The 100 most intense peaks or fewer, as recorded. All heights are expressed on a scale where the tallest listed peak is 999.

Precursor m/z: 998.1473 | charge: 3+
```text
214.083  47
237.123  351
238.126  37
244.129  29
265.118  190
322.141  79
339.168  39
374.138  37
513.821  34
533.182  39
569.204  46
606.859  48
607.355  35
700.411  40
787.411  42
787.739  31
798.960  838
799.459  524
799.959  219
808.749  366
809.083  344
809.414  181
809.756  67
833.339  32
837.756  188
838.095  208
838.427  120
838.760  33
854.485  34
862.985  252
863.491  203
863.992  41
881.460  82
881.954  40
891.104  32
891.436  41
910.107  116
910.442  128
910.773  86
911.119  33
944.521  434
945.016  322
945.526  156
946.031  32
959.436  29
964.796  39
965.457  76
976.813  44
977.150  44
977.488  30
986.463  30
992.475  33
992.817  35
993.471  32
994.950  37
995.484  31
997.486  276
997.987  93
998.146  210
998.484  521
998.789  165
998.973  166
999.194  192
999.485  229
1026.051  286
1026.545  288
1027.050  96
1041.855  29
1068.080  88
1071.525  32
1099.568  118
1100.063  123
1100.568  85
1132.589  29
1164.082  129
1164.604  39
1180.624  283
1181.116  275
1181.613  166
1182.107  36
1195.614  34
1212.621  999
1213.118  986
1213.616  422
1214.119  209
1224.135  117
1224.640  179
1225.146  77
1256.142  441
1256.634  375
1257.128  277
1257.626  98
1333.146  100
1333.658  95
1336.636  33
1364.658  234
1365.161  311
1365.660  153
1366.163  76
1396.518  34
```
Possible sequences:
1. TYGC(cam)SPEM(ox)YYQPTSVGEVREVLALAR [high]
PTMs: carbamidomethylation on C4 and oxidation on M8; Formula: C130H202N34O43S2; Matched intensity: 76%; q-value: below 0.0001; Source protein: L-gulonolactone oxidase (Gulo, P58710); Protein positions: 16-41; Species: Mus musculus; Residues the ladder does not order: T1-Y2, P12-V15, G16-E17, V18-R26
Fragment ions: y21++ (1212.621), y21++ isotope (1213.118), y15++ (798.960), y15++ isotope (799.459), parent+++ isotope (998.484), y22++ (1256.142), y17++ (944.521), y21++ 2nd isotope (1213.616), y22++ isotope (1256.634), a2+ (237.123), y17++ isotope (945.016), y24++ isotope (1365.161), y18++ isotope (1026.545), y18++ (1026.051), y21-CH4SO++ (1180.624), y22++ 2nd isotope (1257.128), y21-CH4SO++ isotope (1181.116), y16++ (862.985), y24++ (1364.658), y15++ 2nd isotope (799.959), parent+++ (998.146), y21++ 3rd isotope (1214.119), y16++ isotope (863.491), b2+ (265.118), y22-CH4SO++ isotope (1224.640), y21-CH4SO++ 2nd isotope (1181.613), y17++ 2nd isotope (945.526), y24++ 2nd isotope (1365.660), y20++ (1164.082), y24+++ isotope (910.442), y19++ isotope (1100.063), y19++ (1099.568), y22-CH4SO++ (1224.135), y24+++ (910.107), y22++ 3rd isotope (1257.626), y18++ 2nd isotope (1027.050), y24+++ 2nd isotope (910.773), y19++ 2nd isotope (1100.568), b3+ (322.141), y22-CH4SO++ 2nd isotope (1225.146), y24++ 3rd isotope (1366.163), y11++ (606.859), b5+ (569.204), parent-CH4SO+++ (976.813), parent-CH4SO+++ isotope (977.150), y16++ 2nd isotope (863.992), y23+++ isotope (891.436), a2+ isotope (238.126), int. PEM(ox) (374.138), y21-CH4SO++ 3rd isotope (1182.107), y11++ isotope (607.355), parent-NH3+++ isotope (992.817), b11+ (1396.518), y16-NH3++ (854.485), y9++ (513.821), parent-NH3+++ (992.475), y23+++ (891.104), y17++ 3rd isotope (946.031), parent-CH4SO+++ 2nd isotope (977.488), int. SVG (244.129)

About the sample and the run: Sampled organism(s): Mus musculus. The study asks how the mRNA-binding protein CLUH organises mitochondrial metabolism in liver cells in response to nutrients. Label-free proteomics compared primary hepatocytes from liver-specific Cluh knockout mice and wild-type littermates, under basal glucose-rich medium and after 2 h of HBSS starvation. Experimental condition: material: primary hepatocytes; genotype: liver-specific Cluh knockout. Proteolytic enzyme: trypsin. Setup: Q Exactive, HCD.